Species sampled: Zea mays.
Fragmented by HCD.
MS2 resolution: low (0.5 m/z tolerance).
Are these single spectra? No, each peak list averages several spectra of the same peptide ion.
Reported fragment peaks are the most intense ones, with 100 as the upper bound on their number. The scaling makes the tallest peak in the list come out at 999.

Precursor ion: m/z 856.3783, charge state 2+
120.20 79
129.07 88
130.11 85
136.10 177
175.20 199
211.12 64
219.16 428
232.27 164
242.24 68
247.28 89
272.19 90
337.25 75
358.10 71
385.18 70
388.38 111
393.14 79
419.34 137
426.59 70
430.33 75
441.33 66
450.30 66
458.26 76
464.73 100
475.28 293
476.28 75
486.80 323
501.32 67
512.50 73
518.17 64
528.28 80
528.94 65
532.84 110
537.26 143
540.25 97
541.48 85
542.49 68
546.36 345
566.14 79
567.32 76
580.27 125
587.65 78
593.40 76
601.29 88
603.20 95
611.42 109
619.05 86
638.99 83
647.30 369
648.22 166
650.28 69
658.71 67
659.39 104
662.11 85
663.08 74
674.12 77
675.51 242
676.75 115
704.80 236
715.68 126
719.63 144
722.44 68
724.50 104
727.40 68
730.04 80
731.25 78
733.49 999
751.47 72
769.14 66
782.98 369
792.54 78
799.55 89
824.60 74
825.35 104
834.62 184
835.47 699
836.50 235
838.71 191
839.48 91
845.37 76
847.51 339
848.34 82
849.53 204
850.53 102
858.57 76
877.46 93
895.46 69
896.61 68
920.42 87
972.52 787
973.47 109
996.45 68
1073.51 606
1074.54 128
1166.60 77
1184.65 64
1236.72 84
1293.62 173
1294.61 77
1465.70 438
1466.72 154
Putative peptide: FVGDGYTHC[+57.0215]EASGVGR, probability 0.99
Monoisotopic mass: 1710.7420 Da; Residues the ladder does not order: G13-V14
Ions assigned: 733.49 y14(2+), 972.52 y9, 835.47 y8, 1073.51 y10, 1465.70 y14, 219.16 a2, 782.98 y15(2+), 647.30 y12(2+), 546.36 y6, 847.51 prec-H2O(2+), 486.80 y9(2+), 475.28 y5, 675.51 y7, 704.80 y13(2+), 836.50 y8 M+1, 175.20 y1, 136.10 imm(Y), 1293.62 y12, 232.27 y2, 1466.72 y14 M+1, 537.26 y10(2+), 419.34 b4, 1074.54 y10 M+1, 388.38 y4, 611.42 a6, 973.47 y9 M+1, 724.50 y14-H2O(2+), 877.46 b8, 247.28 b2, 619.05 y11(2+), 1236.72 y11, 528.28 y6-H2O or y10-H2O(2+), 1294.61 y12 M+1, 1166.60 b10, 476.28 b5, 722.44 b7-H2O